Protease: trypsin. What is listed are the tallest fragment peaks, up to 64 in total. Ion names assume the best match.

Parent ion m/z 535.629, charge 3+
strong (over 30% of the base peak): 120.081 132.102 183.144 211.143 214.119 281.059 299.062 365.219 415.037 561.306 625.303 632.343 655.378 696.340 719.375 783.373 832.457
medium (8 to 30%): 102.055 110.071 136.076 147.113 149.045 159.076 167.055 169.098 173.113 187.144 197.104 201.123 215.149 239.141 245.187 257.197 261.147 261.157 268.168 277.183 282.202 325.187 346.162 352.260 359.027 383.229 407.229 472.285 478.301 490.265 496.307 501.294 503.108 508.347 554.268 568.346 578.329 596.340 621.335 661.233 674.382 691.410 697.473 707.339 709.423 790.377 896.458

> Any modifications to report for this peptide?
Yes. To be listed: oxidation on M12 and oxidation on M13.

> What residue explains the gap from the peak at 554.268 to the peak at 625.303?
The gap is 71.035, which matches alanine (A), residue mass 71.037.

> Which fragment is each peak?
y1+ 147.113, y3+ 407.229, y4+ 554.268, y5+ 625.303, y6+ 696.340, y7+ 783.373, y8+ 896.458, b2+ 214.119, b6+ 596.340, b7+ 709.423, y4-CH4SO+ 490.265, y5-CH4SO+ 561.306, y6-CH4SO+ 632.343, y7-CH4SO+ 719.375, y8-CH4SO+ 832.457, b6-H2O+ 578.329, b7-H2O+ 691.410, a6+ 568.346, int. NPI 325.187, int. PIAT 383.229

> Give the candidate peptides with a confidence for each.
  VNPIATILSAAM(ox)M(ox)LK: very high

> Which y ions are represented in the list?
y1, y3, y4, y5, y6, y7 and y8.

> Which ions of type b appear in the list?
b2, b6 and b7.